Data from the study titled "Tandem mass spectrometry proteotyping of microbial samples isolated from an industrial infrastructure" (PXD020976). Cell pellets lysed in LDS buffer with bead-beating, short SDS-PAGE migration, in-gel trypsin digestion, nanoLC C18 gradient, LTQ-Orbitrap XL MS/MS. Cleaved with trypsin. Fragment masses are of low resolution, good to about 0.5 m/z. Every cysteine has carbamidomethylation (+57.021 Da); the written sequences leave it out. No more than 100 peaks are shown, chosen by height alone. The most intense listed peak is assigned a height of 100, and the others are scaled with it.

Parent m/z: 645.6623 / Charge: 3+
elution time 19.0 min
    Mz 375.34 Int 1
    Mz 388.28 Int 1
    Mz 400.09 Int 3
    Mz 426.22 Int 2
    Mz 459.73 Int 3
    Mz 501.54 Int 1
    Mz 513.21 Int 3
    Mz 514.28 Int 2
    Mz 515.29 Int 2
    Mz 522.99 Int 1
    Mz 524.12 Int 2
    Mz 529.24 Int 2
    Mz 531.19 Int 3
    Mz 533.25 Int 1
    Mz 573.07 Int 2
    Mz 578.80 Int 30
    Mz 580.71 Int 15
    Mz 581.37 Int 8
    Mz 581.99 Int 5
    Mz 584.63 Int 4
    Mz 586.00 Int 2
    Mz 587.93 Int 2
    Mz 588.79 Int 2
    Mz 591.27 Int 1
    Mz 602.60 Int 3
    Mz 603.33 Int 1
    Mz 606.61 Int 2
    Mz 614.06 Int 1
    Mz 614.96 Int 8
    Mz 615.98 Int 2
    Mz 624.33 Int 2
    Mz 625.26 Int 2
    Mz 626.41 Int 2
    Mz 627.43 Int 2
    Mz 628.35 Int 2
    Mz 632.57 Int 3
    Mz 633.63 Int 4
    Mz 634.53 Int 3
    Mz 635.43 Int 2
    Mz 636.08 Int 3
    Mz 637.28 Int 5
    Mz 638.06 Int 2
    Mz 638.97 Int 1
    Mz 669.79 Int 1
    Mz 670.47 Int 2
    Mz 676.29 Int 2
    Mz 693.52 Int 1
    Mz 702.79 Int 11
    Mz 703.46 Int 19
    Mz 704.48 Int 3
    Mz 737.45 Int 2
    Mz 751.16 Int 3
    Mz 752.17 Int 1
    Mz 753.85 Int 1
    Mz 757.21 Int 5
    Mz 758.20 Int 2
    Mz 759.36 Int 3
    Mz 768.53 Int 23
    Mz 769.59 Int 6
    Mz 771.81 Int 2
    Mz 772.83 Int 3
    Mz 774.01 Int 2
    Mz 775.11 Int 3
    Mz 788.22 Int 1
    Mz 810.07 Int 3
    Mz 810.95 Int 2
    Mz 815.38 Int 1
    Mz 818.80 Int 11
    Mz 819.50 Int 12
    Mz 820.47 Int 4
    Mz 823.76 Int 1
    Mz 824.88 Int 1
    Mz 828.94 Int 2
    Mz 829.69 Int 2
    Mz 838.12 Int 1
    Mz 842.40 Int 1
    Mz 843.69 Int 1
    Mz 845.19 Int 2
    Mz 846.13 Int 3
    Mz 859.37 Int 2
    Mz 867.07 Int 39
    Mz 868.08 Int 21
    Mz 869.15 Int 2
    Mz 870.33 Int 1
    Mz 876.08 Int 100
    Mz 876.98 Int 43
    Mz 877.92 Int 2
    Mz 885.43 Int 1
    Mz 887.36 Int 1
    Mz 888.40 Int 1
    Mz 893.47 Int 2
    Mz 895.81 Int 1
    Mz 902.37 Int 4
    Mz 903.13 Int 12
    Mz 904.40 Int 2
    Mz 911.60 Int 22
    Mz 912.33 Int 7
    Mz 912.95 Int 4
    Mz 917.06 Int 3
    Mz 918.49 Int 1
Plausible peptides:
- IANTMEDLGWKPTTVMK [very high, 99%]
Elemental formula: C85H139N21O26S2 | Mass error: +0.5 ppm | Matched intensity: 40% | Bond coverage: 6 of 16
Fragment assignments:
  580.71 y10(2+)
  702.79 y12(2+)
  768.53 y13(2+)
  818.80 y14(2+)
  876.08 y15(2+)
  911.60 y16(2+)
  400.09 b4
  531.19 b5
  867.07 y15-H2O(2+)